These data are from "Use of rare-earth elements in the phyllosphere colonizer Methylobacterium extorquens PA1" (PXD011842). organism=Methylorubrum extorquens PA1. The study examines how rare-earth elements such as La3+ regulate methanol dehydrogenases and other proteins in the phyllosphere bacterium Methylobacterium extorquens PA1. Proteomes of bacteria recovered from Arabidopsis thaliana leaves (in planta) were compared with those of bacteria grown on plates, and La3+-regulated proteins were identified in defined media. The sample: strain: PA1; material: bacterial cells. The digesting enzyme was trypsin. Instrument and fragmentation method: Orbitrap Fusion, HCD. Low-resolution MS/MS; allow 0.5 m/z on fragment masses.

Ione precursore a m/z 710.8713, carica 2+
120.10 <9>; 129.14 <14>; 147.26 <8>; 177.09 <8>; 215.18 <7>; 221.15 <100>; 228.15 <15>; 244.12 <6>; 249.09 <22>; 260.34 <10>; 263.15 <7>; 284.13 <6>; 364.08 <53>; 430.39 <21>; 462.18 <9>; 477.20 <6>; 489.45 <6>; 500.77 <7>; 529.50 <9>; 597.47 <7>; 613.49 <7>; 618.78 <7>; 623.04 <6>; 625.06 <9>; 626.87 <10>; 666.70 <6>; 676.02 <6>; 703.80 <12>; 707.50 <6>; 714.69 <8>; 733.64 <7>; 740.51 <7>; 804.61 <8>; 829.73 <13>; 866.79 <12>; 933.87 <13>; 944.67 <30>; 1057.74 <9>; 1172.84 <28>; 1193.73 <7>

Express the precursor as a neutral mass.
(m/z − 1.00728) × 2 = 1419.728 Da.

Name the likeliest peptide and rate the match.
1) TFDLDDNAVAVLK (0.99)

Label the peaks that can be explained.
y1: 147.26
y2: 260.34
y4: 430.39
y5: 529.50
y7: 714.69
y8: 829.73
y9: 944.67
y10: 1057.74
y11: 1172.84
b2: 249.09
b6: 707.50
a2: 221.15
imm(F): 120.10

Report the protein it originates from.
Pyrroloquinoline-quinone synthase (pqqCD, A0A2N9ATT5), residues 315 to 327; number of other genes with the same peptide: 2.

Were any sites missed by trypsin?
There are none.